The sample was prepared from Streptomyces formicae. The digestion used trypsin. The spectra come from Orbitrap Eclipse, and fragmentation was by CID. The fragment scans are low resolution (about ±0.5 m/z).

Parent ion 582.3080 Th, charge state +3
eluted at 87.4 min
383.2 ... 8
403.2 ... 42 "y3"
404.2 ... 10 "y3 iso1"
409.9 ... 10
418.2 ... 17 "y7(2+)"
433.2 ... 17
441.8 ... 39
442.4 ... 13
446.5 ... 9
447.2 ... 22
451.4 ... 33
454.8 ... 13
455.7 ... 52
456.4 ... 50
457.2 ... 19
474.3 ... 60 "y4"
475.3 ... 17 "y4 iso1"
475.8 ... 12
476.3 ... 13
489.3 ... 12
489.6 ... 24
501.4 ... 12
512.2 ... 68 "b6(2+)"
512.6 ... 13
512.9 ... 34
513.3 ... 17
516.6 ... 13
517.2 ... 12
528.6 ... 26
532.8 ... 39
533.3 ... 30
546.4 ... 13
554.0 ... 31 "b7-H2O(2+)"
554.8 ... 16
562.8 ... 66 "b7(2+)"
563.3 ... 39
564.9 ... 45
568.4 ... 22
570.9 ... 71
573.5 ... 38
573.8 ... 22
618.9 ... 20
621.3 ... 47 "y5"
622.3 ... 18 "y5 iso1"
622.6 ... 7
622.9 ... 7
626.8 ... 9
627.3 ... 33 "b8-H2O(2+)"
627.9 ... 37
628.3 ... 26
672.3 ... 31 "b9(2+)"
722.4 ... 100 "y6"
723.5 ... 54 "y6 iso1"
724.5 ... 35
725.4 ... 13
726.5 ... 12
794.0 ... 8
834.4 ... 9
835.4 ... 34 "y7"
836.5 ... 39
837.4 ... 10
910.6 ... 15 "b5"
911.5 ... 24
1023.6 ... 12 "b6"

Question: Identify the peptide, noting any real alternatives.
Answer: [+304.2071]-FTNGWITFANNR
Confidence: very strong

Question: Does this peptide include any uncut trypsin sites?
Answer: No, none.

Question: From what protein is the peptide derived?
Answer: Aminopeptidase N (KY5_2765, A0A291Q8I6), residues 346 to 357.

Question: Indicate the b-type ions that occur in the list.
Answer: b5, b6, b7 and b9.